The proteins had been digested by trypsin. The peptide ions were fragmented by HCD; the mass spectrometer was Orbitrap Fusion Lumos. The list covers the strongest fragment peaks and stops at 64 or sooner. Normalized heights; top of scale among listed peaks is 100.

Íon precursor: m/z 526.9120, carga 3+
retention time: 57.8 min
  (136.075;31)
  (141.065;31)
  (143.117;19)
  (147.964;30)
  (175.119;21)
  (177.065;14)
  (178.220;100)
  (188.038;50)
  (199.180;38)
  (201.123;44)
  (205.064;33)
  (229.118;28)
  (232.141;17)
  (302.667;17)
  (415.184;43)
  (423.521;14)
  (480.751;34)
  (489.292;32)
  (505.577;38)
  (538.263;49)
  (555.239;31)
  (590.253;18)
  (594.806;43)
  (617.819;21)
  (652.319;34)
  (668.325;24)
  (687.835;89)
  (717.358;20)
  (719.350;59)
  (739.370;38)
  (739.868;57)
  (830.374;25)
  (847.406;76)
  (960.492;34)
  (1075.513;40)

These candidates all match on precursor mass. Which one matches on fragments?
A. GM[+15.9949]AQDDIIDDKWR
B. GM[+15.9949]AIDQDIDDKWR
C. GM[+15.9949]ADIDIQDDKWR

C = GM[+15.9949]ADIDIQDDKWR. For the b and y ions, the match counts are 7 for A, 9 for B and 13 for C.

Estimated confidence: 0.99
Ion assignments:
  141.065 b2-CH4SO
  175.119 y1
  201.123 internal DI-CO
  205.064 b2
  229.118 internal DI
  302.667 y4++
  415.184 internal ADID
  480.751 y7++
  489.292 y3
  505.577 parent-CH4SO+++
  538.263 y8++
  555.239 b6-CH4SO
  594.806 y9++
  652.319 y10++
  668.325 b7-CH4SO
  687.835 y11++
  719.350 y5
  830.374 y6-NH3
  847.406 y6
  960.492 y7
  1075.513 y8